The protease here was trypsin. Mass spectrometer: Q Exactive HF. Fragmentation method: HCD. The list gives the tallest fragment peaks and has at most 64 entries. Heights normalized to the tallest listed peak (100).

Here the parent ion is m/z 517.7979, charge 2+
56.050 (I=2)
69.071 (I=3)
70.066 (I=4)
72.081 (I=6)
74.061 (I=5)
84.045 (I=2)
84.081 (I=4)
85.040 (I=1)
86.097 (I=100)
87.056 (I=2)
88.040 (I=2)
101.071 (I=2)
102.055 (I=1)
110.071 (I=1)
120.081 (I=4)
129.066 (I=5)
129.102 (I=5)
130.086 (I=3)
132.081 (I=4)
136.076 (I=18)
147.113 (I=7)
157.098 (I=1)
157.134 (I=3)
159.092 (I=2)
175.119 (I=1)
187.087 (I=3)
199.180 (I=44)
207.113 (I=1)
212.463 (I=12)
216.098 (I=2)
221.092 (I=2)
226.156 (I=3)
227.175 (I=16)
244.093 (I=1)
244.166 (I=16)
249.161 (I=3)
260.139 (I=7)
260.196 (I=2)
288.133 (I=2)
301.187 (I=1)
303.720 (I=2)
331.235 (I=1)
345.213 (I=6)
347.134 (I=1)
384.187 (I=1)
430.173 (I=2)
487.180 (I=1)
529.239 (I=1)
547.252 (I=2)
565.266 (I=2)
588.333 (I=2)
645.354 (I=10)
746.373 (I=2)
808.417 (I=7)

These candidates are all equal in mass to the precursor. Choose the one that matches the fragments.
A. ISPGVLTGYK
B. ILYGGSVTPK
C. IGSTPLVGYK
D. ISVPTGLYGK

Selected: B, ILYGGSVTPK.

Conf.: 99%
Labelled peaks: {"147.113": "y1", "244.166": "y2", "345.213": "y3", "588.333": "y6", "645.354": "y7", "808.417": "y8", "227.175": "b2", "129.102": "y1-18", "130.086": "y1-17", "226.156": "y2-18", "199.180": "a2", "221.092": "int YG", "70.066": "immonium P", "72.081": "immonium V", "74.061": "immonium T", "84.081": "immonium K-17", "86.097": "immonium L/I", "136.076": "immonium Y"}